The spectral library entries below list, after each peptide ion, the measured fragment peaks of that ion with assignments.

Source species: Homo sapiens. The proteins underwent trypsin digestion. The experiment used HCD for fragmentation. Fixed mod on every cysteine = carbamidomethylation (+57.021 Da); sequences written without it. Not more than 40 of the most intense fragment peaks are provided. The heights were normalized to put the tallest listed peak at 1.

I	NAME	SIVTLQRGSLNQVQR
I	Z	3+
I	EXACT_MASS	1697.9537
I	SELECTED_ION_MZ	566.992
#m/z,intensità,assegnazione
110.07,0.027,
120.08,0.037,
129.10,0.201,
130.09,0.028,
136.08,0.086,
147.11,0.053,
158.09,0.024,y1-NH3
173.13,0.616,a2
175.12,0.094,y1
182.08,0.036,
187.14,0.027,
199.11,0.023,
201.12,0.195,b2
226.12,0.024,
227.10,0.043,
240.14,0.024,
244.17,0.033,
300.19,0.025,b3
337.19,0.031,
371.20,0.032,
513.28,0.023,y4-NH3
525.25,0.045,
529.30,0.025,y9 2+
539.33,0.045,
581.79,0.059,
593.33,0.073,y10 2+
644.35,0.033,y5
649.87,0.212,y11 2+
678.38,0.050,
691.39,0.038,y12-H2O 2+
691.88,0.051,y12-NH3 2+
700.39,0.712,y12 2+
705.38,0.026,
727.92,0.028,
740.92,0.080,y13-H2O 2+
749.93,1.000,y13 2+
901.49,0.086,y8
1040.56,0.025,y9-NH3
1162.57,0.026,
1168.61,0.023,y10-NH3
Conf.: very high

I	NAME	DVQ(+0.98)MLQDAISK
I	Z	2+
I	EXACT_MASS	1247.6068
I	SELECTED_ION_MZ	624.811
#m/z,intensità,assegnazione
87.06,0.042,
87.10,0.028,
88.04,0.050,a1
90.10,0.032,
101.07,0.042,immonium Q
102.06,0.180,
104.05,0.022,immonium M
109.99,0.020,
120.08,0.146,
127.09,0.030,
129.10,0.121,y1-H2O
130.09,0.041,y1-NH3
133.06,0.041,
136.08,0.167,
143.12,0.036,
147.11,0.163,y1
153.90,0.022,
155.13,0.043,
159.09,0.038,
187.11,1.000,a2
201.12,0.262,internal-IS
215.10,0.344,b2
229.12,0.030,internal-VQ(+0.98)
233.09,0.036,
234.14,0.182,y2
238.81,0.020,
244.09,0.076,internal-QD
315.13,0.032,internal-QDA
344.14,0.192,b3
347.23,0.030,y3
357.18,0.028,internal-LQD
418.27,0.036,y4
423.81,0.029,
428.21,0.032,internal-LQDA
535.81,0.023,
661.34,0.095,y6
722.30,0.024,
774.43,0.141,y7
905.47,0.042,y8
1034.51,0.044,y9
Conf.: very high

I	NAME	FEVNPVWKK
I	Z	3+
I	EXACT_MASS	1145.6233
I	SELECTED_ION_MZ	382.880
#m/z,intensità,assegnazione
84.04,0.072,immonium E-H2O
84.08,0.164,immonium K-NH3
86.10,0.219,
102.06,0.022,immonium E
104.05,0.084,
110.07,0.146,
120.08,1.000,immonium F
129.10,0.168,y1-H2O
130.06,0.036,
130.09,0.037,y1-NH3
136.08,0.071,
147.11,0.065,y1
159.09,0.122,immonium W
166.06,0.043,
169.13,0.067,
170.06,0.038,
173.09,0.022,
175.12,0.109,
183.11,0.059,
201.12,0.096,
211.11,0.037,
214.12,0.058,internal-VN
237.13,0.068,
249.12,0.133,a2
275.21,0.057,y2
277.12,0.160,b2
286.15,0.038,
298.15,0.103,
302.08,0.035,
303.18,0.037,
315.18,0.079,internal-WK
319.11,0.064,
336.20,0.078,
360.20,0.051,
376.19,0.051,b3
450.25,0.036,
461.29,0.114,y3
490.23,0.056,b4
565.27,0.042,
657.41,0.079,y5
Conf.: very high

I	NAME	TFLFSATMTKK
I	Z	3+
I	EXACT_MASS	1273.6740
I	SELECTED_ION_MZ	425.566
#m/z,intensità,assegnazione
101.07,0.080,
115.05,0.071,
120.08,0.688,immonium F
129.10,0.108,y1-H2O
136.08,0.070,
137.10,0.078,
137.12,0.119,
147.11,0.068,y1
155.13,0.184,
176.11,0.054,
199.18,0.398,
207.11,0.049,
221.13,1.000,a2
227.18,0.139,
230.15,0.077,internal-TK
233.16,0.492,internal-FL-CO
249.12,0.260,b2
261.16,0.195,internal-FL
263.99,0.058,
268.21,0.154,
275.21,0.060,y2
279.15,0.048,
376.26,0.094,y3
454.31,0.182,
457.24,0.167,y8 2+
495.81,0.112,
507.30,0.104,y4
513.79,0.130,y9 2+
515.32,0.049,
517.30,0.059,
524.32,0.246,
567.40,0.104,
580.87,0.051,
608.34,0.111,y5
630.38,0.055,
679.38,0.143,y6
696.44,0.178,
748.40,0.068,y7-H2O
766.41,0.501,y7
913.48,0.204,y8
Conf.: very high